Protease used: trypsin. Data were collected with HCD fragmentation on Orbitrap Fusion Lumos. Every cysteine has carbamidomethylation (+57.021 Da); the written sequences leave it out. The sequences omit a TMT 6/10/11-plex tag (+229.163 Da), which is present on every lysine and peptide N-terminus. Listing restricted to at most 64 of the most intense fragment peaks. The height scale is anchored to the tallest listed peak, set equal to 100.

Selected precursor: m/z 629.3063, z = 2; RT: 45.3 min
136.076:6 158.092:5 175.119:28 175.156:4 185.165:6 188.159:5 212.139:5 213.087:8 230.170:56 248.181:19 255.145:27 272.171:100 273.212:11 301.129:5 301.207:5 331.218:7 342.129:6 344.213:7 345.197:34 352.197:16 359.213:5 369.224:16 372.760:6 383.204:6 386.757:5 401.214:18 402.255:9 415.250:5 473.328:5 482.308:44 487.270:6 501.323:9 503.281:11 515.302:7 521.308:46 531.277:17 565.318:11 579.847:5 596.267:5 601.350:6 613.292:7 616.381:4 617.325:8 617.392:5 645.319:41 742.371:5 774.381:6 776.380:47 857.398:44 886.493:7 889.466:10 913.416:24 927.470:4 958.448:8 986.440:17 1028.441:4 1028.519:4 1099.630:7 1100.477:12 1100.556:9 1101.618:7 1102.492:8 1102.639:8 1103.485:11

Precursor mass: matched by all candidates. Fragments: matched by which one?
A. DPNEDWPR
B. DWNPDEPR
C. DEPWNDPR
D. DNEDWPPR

Option B.

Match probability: 99%
Fragment assignments: [(158.092, "y1-NH3"), (175.119, "y1"), (213.087, "internal PD"), (230.170, "intact tag"), (255.145, "y2-NH3"), (272.171, "y2"), (301.129, "internal WN"), (342.129, "internal PDE"), (345.197, "b1"), (383.204, "y3-H2O"), (401.214, "y3"), (503.281, "a2"), (531.277, "b2"), (596.267, "y5-NH3"), (613.292, "y5"), (617.325, "a3"), (645.319, "b3"), (742.371, "b4"), (857.398, "b5"), (913.416, "y7"), (958.448, "a6"), (986.440, "b6")]
Further peaks fit a co-eluting peptide: TAVCDIPPR, 2+, precursor 629.34. Ions: y3 369.224, b2 402.255, y4 482.308, b3 501.323, b5 776.380, b6 889.466, y8 927.470